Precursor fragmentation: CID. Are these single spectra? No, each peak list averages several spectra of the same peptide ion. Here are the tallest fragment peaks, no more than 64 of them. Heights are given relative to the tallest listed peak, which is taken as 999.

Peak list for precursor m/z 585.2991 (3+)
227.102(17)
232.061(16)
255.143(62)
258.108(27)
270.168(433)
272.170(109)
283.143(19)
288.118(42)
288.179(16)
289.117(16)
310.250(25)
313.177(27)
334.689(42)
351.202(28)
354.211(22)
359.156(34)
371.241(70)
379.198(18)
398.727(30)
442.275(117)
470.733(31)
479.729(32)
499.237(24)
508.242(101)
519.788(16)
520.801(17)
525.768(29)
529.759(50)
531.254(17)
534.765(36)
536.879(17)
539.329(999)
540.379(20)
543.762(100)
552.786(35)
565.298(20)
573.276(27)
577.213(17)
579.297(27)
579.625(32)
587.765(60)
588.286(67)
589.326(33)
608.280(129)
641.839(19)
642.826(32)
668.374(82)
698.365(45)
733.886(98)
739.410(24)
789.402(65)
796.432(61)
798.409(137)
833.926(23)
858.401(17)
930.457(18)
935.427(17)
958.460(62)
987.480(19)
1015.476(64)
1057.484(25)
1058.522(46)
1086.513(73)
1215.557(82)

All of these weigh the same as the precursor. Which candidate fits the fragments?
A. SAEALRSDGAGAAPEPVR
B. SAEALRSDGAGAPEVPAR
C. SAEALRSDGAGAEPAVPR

Option C, SAEALRSDGAGAEPAVPR. b and y ions matched in the spectrum: 20 for A, 19 for B and 23 for C.

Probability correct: 99%
Labelled peaks:
y2 +PR 272.170
y3 +V 371.241
y4 +A 442.275
y5 +P 539.329
y5++ 270.168
y6 +E 668.374
y6++ 334.689
y7 +A 739.410
y8 +G 796.432
y14++ 698.365
y15++ +A 733.886
y16++ +E 798.409
y17++ +A 833.926
b3 +SAE 288.118
b4 +A 359.156
b10 958.460
b10++ 479.729
b11 +G 1015.476
b11++ 508.242
b12 +A 1086.513
b12++ 543.762
b13 +E 1215.557
b13++ 608.280
y2-NH3 255.143
y3-NH3 354.211
y16-H2O++ 789.402
b10-H2O++ 470.733
b11-H2O++ 499.237
a10 930.457
a11 987.480
a12 1058.522
parent-H2O+++ 579.297
parent-NH3+++ 579.625
int EP 227.102
int GAE 258.108
b3 13C 289.117